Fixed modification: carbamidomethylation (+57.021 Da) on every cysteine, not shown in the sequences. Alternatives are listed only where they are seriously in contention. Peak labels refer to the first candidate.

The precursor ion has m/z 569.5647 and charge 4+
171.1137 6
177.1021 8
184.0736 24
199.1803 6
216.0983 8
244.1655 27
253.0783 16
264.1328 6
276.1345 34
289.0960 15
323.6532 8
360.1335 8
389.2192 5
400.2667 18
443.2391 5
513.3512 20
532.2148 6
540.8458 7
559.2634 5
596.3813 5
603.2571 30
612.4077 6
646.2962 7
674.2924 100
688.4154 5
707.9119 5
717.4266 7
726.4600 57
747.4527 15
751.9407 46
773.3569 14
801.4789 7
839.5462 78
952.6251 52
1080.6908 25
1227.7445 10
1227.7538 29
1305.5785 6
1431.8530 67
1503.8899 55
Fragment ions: 244.1655 = y2 +PK; 400.2667 = y3 +R; 513.3512 = y4 +L; 612.4077 = y5 +V; 726.4600 = y6 +N; 839.5462 = y7 +L; 952.6251 = y8 +I; 1080.6908 = y9 +Q; 540.8458 = y9^2; 1227.7538 = y10 +F; 1431.8530 = y12 +GF; 751.9407 = y13^2 +A; 801.4789 = y14^2 +V; 532.2148 = b5; 603.2571 = b6 +A; 674.2924 = b7 +A; 773.3569 = b8 +V; 707.9119 = y12-NH3^2; 646.2962 = a7; 171.1137 = AV internal; 276.1345 = FQ internal; 289.0960 = CGA internal; 360.1335 = CGAA internal; 389.2192 = FQI internal
Assignment: DKCGAAAVAGFFQILNVLRPK
Posterior probability: 99%
Lower-ranked matches: none
Mods: only the fixed ones
Formula: C103H167N29O27S
Monoisotopic mass: 2274.2307 Da
Backbone bonds with an ion: 14 of 20
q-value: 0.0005
Protein: Cytosol aminopeptidase domain-containing protein (NEMVEDRAFT_v1g189660, A7SGM8)
Protein's organism: Nematostella vectensis

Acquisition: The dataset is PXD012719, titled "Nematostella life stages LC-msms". This one is from Nematostella vectensis. The digest was prepared with trypsin. Instrument used: Q Exactive. The peak lists were processed by MaxQuant, which moves fragments of known charge to their 1+ m/z.